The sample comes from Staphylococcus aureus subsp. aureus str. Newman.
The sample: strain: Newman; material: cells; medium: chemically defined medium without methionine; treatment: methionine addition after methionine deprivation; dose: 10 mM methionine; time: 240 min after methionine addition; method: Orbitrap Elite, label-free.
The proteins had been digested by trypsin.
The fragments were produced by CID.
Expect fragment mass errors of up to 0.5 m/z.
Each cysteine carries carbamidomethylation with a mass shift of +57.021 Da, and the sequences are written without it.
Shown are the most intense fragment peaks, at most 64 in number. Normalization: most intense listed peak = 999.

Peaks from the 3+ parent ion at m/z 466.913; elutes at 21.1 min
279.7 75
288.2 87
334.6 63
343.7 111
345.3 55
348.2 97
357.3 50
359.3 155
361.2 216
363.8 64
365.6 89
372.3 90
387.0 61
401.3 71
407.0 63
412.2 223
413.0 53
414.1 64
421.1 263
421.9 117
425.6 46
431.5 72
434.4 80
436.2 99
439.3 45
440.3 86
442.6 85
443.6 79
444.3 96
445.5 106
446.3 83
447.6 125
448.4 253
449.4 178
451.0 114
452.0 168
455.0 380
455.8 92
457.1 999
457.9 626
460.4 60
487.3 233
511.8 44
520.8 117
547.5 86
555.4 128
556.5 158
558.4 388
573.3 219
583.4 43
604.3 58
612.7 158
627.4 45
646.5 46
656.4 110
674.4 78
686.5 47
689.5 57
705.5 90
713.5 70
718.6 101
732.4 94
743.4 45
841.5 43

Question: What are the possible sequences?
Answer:
#1 VHGGGFTGQAQAIR (confidence 99%)

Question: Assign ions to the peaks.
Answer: 279.7 -> y5++; 288.2 -> y2; 343.7 -> y6++; 348.2 -> b8-H2O++; 357.3 -> b8++; 359.3 -> y3; 372.3 -> y7++; 457.1 -> b10++; 487.3 -> y4; 520.8 -> b11++; 555.4 -> b6; 556.5 -> b12++; 558.4 -> y5; 656.4 -> b7; 686.5 -> y6; 713.5 -> b8; 743.4 -> y7; 841.5 -> b9

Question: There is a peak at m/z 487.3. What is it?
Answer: The ion y4 gives the peak at m/z 487.3; it corresponds to the last 4 residues (QAIR), charge 1+.